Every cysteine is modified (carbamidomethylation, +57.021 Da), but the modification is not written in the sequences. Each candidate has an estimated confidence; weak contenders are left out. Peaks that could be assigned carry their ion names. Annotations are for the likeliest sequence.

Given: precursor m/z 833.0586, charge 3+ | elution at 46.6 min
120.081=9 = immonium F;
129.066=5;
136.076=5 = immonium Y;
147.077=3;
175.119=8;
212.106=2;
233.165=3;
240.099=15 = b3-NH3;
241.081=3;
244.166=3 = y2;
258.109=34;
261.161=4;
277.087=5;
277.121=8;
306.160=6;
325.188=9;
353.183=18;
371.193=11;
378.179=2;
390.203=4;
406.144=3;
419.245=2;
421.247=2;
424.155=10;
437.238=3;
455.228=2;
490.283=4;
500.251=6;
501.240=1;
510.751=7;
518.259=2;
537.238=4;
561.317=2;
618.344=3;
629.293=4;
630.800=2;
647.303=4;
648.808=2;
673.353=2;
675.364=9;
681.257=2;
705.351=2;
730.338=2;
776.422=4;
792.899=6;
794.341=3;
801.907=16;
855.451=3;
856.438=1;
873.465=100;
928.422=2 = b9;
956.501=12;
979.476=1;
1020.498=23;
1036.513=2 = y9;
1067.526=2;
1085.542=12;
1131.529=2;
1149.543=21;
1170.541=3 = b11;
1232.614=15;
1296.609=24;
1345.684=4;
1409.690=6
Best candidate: ANARPDDSTIEYQGFTIVCDPK - low, 60%; alternatively M(ox)GSPPRNHDENYDLVSHRSNR - very low, 10%
Different peptides fit this precursor.
Precursor neutral mass: 2496.154 Da
Looks chimeric with: EQIFEM(ox)PTGGAAIMR (2+, m/z 833.90): y1 175.119, b2 258.109, y2 306.160, b3 371.193, y3 419.245, y4 490.283, b4 518.259, y5 561.317, y6 618.344, b5 647.303, y7 675.364, b6 794.341, y9 873.465, y10 1020.498, y11 1149.543, y12 1296.609, y13 1409.690

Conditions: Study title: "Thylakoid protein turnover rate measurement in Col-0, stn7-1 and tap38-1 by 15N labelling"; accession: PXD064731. Species: Arabidopsis thaliana. The peptides come from proteins digested with trypsin. Instrument: Orbitrap Exploris 240; fragmentation: HCD.